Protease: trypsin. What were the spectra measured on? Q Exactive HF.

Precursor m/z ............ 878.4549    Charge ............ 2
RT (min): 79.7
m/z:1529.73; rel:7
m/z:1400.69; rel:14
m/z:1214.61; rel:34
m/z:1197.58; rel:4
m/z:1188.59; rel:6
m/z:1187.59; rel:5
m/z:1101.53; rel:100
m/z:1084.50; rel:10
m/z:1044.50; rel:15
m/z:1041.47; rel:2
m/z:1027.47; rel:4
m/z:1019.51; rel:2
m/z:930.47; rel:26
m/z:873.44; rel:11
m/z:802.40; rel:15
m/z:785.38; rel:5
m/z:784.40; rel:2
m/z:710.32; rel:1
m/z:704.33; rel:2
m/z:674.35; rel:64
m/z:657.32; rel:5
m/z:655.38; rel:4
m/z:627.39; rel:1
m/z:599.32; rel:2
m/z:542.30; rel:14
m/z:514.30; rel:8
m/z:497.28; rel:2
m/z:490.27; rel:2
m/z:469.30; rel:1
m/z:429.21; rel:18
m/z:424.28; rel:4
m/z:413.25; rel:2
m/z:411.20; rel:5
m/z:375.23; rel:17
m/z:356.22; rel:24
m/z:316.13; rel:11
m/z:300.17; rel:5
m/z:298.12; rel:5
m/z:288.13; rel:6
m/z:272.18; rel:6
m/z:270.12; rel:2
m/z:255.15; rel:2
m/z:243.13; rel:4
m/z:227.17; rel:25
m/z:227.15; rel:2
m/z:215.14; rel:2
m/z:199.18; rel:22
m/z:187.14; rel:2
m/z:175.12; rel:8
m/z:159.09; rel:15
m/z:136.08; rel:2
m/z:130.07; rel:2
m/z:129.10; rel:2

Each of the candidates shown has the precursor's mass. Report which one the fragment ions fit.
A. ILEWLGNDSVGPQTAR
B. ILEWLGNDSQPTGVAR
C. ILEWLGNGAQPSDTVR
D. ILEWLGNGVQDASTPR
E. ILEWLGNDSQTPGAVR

C

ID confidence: high
Peak identities: 175.12 -> y1, 375.23 -> y3, 490.27 -> y4, 674.35 -> y6, 802.40 -> y7, 873.44 -> y8, 930.47 -> y9, 1044.50 -> y10, 1101.53 -> y11, 1214.61 -> y12, 1400.69 -> y13, 1529.73 -> y14, 227.17 -> b2, 356.22 -> b3, 542.30 -> b4, 655.38 -> b5, 657.32 -> y6-NH3, 784.40 -> y7-H2O, 785.38 -> y7-NH3, 1027.47 -> y10-NH3, 1084.50 -> y11-NH3, 1197.58 -> y12-NH3, 199.18 -> a2, 514.30 -> a4, 215.14 -> LE-CO internal, 243.13 -> LE internal, 272.18 -> WL-CO internal, 288.13 -> EW-CO internal, 298.12 -> EW-H2O internal, 300.17 -> WL internal, 316.13 -> EW internal, 411.20 -> LEW-H2O internal, 429.21 -> LEW internal, 159.09 -> immonium W